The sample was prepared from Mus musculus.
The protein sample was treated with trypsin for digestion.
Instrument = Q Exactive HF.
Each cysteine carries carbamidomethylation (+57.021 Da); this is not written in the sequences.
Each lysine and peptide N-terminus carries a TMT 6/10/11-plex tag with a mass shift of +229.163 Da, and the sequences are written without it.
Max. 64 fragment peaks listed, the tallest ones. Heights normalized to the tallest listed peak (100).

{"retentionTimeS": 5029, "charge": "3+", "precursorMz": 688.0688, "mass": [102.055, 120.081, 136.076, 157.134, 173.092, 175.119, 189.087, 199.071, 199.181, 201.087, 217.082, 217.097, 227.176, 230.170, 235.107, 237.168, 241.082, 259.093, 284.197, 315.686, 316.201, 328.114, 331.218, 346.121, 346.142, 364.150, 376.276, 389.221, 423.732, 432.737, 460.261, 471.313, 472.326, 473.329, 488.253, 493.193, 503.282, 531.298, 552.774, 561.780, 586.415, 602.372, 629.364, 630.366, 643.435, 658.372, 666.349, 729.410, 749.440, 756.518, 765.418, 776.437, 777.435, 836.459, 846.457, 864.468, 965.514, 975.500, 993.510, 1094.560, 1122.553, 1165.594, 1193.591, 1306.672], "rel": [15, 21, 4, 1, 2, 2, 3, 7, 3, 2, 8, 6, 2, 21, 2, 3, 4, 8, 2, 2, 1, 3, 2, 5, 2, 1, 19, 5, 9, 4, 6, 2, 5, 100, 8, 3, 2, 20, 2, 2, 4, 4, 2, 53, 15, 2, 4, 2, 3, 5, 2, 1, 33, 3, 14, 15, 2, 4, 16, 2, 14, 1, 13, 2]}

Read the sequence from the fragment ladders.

The precursor appears at m/z 688.0688 with charge 3+; its neutral mass is 2061.185 Da.

y series (read from the C-terminus; start 19.018, water plus a proton):
y1 376.276: +357.258 = K(+229.16)
y2 473.329: +97.053 = P
y3 586.415: +113.086 = L/I
y4 643.435: +57.020 = G
y5 756.518: +113.083 = L/I
From the last y ion to the whole peptide (MH+): 1305.67 = a gap of unknown composition

b series read N-terminus first; origin at a proton (1.007):
b1 331.218: +330.211 = T with the terminal +229.16
b2 460.261: +129.043 = E
b3 531.298: +71.037 = A
b4 630.366: +99.068 = V
b5 777.435: +147.069 = F
b6 864.468: +87.033 = S
b7 993.510: +129.042 = E
b8 1122.553: +129.043 = E
b9 1193.591: +71.038 = A
b10 1306.672: +113.081 = L/I

The spectrum matches TEAVFSEEALIGIPK, whose calculated mass is 2061.176 Da. Note that the steps do not separate L from I.

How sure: confident
Fragment ions:
| m/z | ion |
|---|---|
| 102.055 | imm(E) |
| 120.081 | imm(F) |
| 173.092 | int EA-CO |
| 189.087 | int SE-CO |
| 199.071 | int SE-H2O |
| 199.181 | int LI-CO |
| 201.087 | int EA |
| 217.082 | int SE |
| 217.097 | int FS-H2O |
| 227.176 | int LI |
| 230.170 | whole tag |
| 235.107 | int FS |
| 237.168 | y2 2+ |
| 241.082 | int EE-H2O |
| 259.093 | int EE |
| 284.197 | int LIG |
| 331.218 | b1 |
| 346.142 | int FSE-H2O |
| 364.150 | int FSE |
| 376.276 | y1 |
| 460.261 | b2 |
| 473.329 | y2 |
| 493.193 | int FSEE |
| 531.298 | b3 |
| 586.415 | y3 |
| 602.372 | a4 |
| 630.366 | b4 |
| 643.435 | y4 |
| 749.440 | a5 |
| 756.518 | y5 |
| 777.435 | b5 |
| 846.457 | b6-H2O |
| 864.468 | b6 |
| 965.514 | a7 |
| 975.500 | b7-H2O |
| 993.510 | b7 |
| 1094.560 | a8 |
| 1122.553 | b8 |
| 1165.594 | a9 |
| 1193.591 | b9 |
| 1306.672 | b10 |